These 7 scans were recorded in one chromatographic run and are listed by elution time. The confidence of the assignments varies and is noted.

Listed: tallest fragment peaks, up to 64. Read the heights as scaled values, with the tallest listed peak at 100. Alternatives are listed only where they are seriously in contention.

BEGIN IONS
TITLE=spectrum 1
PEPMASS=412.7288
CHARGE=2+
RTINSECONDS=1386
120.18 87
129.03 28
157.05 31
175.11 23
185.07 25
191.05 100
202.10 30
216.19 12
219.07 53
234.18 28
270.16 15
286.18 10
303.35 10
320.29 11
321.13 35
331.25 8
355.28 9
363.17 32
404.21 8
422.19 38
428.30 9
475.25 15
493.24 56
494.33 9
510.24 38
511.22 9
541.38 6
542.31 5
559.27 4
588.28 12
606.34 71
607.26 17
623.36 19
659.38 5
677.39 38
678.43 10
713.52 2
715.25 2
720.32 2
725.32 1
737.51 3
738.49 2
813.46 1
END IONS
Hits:
#1 FALATSSK (prob. 99%)
Mass error: -1.1 ppm
Bond coverage: 6 of 7
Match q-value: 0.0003
Protein match: PDZ domain-containing protein 2 (Pdzd2, E9Q1M1)
Taxon: Mus musculus
Peak labels: y1-H2O 129.03; a2 191.05; y2-H2O 216.19; b2 219.07; y2 234.18; y3 321.13; y4 422.19; y5-H2O 475.25; y5 493.24; y5 M+1 494.33; y6-H2O 588.28; y6 606.34; y6 M+1 607.26; y7-H2O 659.38; y7 677.39

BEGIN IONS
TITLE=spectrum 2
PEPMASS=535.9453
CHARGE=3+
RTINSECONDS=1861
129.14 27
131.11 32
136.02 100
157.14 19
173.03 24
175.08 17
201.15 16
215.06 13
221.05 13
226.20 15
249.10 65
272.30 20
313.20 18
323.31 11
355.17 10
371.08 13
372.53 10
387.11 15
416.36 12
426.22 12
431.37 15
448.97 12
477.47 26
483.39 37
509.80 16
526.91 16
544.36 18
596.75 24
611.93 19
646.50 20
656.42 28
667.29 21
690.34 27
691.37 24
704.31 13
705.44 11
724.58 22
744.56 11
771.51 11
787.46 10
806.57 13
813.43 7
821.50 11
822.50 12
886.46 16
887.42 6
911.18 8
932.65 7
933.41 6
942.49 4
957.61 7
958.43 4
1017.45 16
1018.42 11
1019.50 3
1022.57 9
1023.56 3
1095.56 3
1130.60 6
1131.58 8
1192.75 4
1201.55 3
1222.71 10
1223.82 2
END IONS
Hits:
#1 SAPQEAYDVTLQRK (prob. 99%)
Mass error: -1.1 ppm
Bond coverage: 7 of 13
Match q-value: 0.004
Protein match: Membrane-associated guanylate kinase, WW and PDZ domain-containing protein 3 (Magi3, Q9EQJ9)
Taxon: Mus musculus
Peak labels: y1-H2O 129.14; a2 131.11; imm Y 136.02; y5++ 323.31; y3 431.37; y12+++ 483.39; y4 544.36; y10++ 611.93; y12++ 724.58; y6 744.56; y8 1022.57; y8 M+1 1023.56; y10 1222.71; y10 M+1 1223.82

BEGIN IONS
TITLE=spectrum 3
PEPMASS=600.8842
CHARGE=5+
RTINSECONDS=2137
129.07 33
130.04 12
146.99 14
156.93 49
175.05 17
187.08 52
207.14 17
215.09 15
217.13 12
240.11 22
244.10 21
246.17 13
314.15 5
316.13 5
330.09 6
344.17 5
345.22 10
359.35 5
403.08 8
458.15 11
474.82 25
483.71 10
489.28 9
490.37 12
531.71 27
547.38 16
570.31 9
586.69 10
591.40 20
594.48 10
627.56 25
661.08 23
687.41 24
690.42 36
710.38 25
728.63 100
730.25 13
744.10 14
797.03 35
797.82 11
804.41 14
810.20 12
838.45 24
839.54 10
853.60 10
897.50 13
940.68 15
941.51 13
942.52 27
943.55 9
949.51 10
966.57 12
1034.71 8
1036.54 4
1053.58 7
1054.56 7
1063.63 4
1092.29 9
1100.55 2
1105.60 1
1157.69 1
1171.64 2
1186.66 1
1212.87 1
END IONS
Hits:
#1 GADEEPYFGSLSSFVCQHSIMALALPCK (prob. 60%)
Peak labels: b2 129.07; y1 146.99; b4++ 187.08; b3 244.10; y3-NH3 330.09; a4 345.22; y9-NH3 942.52; y9-NH3 M+1 943.55; b9 966.57; b10 1053.58

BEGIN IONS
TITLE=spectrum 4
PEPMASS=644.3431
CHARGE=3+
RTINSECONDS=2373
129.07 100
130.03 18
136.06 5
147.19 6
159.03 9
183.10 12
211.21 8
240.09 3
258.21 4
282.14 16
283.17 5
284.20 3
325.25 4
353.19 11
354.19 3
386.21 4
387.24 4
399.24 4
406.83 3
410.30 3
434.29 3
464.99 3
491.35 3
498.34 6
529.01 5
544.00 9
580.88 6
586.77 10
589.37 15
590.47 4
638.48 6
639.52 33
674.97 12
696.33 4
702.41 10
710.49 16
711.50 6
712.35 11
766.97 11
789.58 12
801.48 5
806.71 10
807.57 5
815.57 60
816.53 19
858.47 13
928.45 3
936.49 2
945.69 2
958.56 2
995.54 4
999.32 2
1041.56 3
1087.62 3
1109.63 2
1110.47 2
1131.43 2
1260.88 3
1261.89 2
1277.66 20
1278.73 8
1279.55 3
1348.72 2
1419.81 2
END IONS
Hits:
#1 [+42.0106]-MKPLAAPANHGVLGQQEK (prob. 95%)
Mass error: -1.0 ppm
Bond coverage: 13 of 17
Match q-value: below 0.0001
Protein match: Rap guanine nucleotide exchange factor 2 (Rapgef2, Q8CHG7)
Taxon: Mus musculus
Peak labels: y1-H2O 129.07; y1 147.19; y2-H2O 258.21; y3-H2O 386.21; y3-NH3 387.24; b3 399.24; y9++ 498.34; y16+++ 544.00; y17+++ 586.77; y5 589.37; y5 M+1 590.47; prec-H2O+++ 638.48; y12++ 639.52; y13++ 674.97; y6 702.41; y14++ 710.49; y15++ 766.97; y7 801.48; y16-H2O++ 806.71; y16++ 815.57; y8 858.47; b9 936.49; y9 995.54; y10 1109.63; y12 1277.66; y12 M+1 1278.73; y13 1348.72; y14 1419.81

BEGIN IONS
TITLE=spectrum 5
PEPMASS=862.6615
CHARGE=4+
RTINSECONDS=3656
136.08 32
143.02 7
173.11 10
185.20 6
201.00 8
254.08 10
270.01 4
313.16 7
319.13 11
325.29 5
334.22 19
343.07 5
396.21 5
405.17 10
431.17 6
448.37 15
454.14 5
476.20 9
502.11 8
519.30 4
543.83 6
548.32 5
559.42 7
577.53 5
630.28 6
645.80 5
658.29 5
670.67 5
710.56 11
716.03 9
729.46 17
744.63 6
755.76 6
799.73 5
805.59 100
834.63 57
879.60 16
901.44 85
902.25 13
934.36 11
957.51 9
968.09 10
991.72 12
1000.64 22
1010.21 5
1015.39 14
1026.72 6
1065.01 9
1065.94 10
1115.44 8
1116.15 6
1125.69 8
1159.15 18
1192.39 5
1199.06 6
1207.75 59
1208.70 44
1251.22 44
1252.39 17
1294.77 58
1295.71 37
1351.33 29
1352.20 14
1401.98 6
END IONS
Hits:
#1 GLYAAATVISSPSTEELSHDQGDRASLDAADSGR (prob. 99%)
Mass error: -0.5 ppm
Bond coverage: 16 of 33
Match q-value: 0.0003
Protein match: Rap guanine nucleotide exchange factor 2 (Rapgef2, Q8CHG7)
Taxon: Mus musculus
Peak labels: imm Y 136.08; a2 143.02; y3 319.13; b3 334.22; b4 405.17; b5 476.20; a6 519.30; b7-H2O 630.28; y13++ 645.80; y20+++ 710.56; b8-H2O 729.46; y23+++ 805.59; y24+++ 834.63; y17++ 879.60; y26+++ 901.44; y27+++ 934.36; y28+++ 968.09; y29+++ or y19-H2O++ 991.72; y19++ 1000.64; b20++ or y30+++ 1015.39; y20++ 1065.01; y21++ 1115.44; y22++ 1159.15; y23++ 1207.75; y24++ 1251.22; y25++ 1294.77; y26++ 1351.33

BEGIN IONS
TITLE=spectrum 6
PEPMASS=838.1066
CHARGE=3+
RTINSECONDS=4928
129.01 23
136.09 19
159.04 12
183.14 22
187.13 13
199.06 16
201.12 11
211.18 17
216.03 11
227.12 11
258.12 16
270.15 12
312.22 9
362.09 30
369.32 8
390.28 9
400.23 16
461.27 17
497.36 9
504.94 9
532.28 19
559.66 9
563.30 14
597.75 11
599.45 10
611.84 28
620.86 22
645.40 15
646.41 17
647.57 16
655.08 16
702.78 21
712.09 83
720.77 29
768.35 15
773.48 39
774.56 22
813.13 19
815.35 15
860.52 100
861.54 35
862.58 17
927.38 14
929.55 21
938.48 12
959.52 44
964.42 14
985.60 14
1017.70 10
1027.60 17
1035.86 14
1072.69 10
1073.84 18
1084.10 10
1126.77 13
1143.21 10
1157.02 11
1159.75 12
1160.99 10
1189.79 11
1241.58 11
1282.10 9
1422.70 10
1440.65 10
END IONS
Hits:
#1 LGSEENGRYFSLSLVSGALAVSQK (prob. 90%)
Mass error: +0.4 ppm
Bond coverage: 11 of 23
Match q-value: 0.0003
Protein match: Protocadherin gamma-C5 (Pcdhgc5, Q91XW9)
Taxon: Mus musculus
Peak labels: imm Y 136.09; b3 258.12; y3 362.09; y4 461.27; y5 532.28; b11++ 620.86; y6 645.40; b13-H2O++ 712.09; b13++ 720.77; b14-H2O++ 768.35; y8 773.48; y8 M+1 774.56; a8 815.35; y9 860.52; y9 M+1 861.54; y10 959.52; b20-H2O++ 1017.70; y11 1072.69; y12 1159.75; b13-H2O 1422.70; b13 1440.65

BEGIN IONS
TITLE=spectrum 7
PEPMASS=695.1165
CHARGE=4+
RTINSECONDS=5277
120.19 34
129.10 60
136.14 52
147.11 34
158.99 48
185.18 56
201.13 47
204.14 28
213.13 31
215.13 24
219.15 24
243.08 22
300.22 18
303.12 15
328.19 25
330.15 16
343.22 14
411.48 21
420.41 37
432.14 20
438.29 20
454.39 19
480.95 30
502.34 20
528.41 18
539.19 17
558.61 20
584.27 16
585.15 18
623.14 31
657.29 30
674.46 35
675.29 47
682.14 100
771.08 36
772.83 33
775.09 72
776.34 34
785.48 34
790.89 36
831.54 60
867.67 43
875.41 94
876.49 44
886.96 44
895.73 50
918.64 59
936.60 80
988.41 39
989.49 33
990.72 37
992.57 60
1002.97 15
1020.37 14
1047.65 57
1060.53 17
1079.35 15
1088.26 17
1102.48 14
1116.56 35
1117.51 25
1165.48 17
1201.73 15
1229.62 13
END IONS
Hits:
#1 GGSERETTGIQIWSEVFLINKLDGK (prob. 90%)
Mass error: -1.0 ppm
Bond coverage: 10 of 24
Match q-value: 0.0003
Protein match: Atlastin-1 (Atl1, Q8BH66)
Taxon: Mus musculus
Peak labels: imm F 120.19; y1-H2O 129.10; y1 147.11; imm W 158.99; y2 204.14; a4 303.12; y4 432.14; b9++ 438.29; y6-NH3 657.29; y6 674.46; y12++ 682.14; y13++ 775.09; y14++ 831.54; b9 875.41; b9 M+1 876.49; y15++ 895.73; b10 988.41; y9 1047.65; b11 1116.56; b11 M+1 1117.51; b12 1229.62

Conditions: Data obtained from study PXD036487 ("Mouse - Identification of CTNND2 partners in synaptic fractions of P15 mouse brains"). The sample derives from Mus musculus. The sample: strain: Swiss; material: brain synaptic membrane fraction; time: postnatal day 15. For digestion, trypsin was used. Peptides were fragmented with HCD and the spectra were recorded on Orbitrap Fusion. Fragment masses are of low resolution, good to about 0.5 m/z.